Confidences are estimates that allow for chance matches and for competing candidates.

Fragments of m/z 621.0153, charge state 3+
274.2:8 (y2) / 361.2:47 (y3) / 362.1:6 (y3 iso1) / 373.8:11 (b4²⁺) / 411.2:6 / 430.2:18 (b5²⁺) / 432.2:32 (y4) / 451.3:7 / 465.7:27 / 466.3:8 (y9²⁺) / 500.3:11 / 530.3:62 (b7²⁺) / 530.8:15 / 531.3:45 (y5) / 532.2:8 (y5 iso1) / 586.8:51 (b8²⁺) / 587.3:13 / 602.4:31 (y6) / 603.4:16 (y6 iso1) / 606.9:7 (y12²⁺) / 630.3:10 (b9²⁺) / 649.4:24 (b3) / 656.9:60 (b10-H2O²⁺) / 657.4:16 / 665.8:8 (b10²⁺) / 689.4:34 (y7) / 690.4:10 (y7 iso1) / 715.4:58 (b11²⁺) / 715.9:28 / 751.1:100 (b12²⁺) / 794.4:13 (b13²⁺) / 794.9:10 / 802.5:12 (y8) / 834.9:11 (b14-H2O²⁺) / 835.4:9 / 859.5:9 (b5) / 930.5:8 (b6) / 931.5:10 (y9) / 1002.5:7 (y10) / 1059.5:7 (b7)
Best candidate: (tmtpro)-SEQPLAELSAVASVR, 99%
Chemical formula: C74[13C]7H138N20[15N]2O27
Calculated mass: 1860.0277 Da
Cleavages seen: 11 of 14
Protein: Uncharacterized protein (KY5_4965, A0A291QEV2)
Protein positions: 12-26
Taxon: Streptomyces formicae
Residues whose order the peaks leave open: S1-Q3, V14-R15

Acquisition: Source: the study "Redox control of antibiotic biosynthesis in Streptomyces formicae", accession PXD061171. The sample was taken from Streptomyces formicae. Recorded for this sample: material: whole-cell biomass; medium: SFM agar; time: 5 days growth. The proteins had been digested by trypsin. Instrument: Orbitrap Eclipse; fragmentation: CID. Low-resolution MS/MS; allow 0.5 m/z on fragment masses.